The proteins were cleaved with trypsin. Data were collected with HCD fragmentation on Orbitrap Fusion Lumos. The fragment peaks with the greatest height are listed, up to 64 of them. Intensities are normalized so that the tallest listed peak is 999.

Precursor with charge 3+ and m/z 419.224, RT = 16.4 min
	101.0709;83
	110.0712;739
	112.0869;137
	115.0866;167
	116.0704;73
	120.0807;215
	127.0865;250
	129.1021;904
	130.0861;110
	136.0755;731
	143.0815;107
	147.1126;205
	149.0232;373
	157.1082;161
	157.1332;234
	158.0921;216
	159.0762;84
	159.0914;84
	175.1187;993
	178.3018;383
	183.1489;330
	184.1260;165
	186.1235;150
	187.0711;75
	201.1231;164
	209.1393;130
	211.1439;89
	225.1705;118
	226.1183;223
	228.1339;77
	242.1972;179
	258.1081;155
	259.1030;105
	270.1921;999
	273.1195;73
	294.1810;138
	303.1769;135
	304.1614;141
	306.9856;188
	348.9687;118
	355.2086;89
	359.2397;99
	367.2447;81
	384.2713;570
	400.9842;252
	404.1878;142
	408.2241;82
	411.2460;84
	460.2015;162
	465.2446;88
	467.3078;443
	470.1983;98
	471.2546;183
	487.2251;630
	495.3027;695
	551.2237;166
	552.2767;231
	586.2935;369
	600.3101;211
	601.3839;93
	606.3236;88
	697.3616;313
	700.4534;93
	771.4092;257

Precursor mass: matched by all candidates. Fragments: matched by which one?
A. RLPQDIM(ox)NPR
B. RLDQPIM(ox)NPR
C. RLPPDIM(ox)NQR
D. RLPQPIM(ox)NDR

D, that is, RLPQPIM(ox)NDR. A count of matched b and y ions gives 5 for A, 2 for B, 5 for C and 7 for D.

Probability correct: 99%
Ion assignments: imm. Q 101.0709; imm. R-NH3 112.0869; b2-NH3++ 127.0865; y1-H2O+ 157.1082; y1-NH3+ 158.0921; y1+ 175.1187; b3++ 184.1260; a2+ 242.1972; b2+ 270.1921; y2-NH3+ 273.1195; b3+ 367.2447; y3+ 404.1878; a4+ 467.3078; y4-CH4SO+ 487.2251; b4+ 495.3027; y4+ 551.2237; y5-CH4SO+ 600.3101; y6-CH4SO+ 697.3616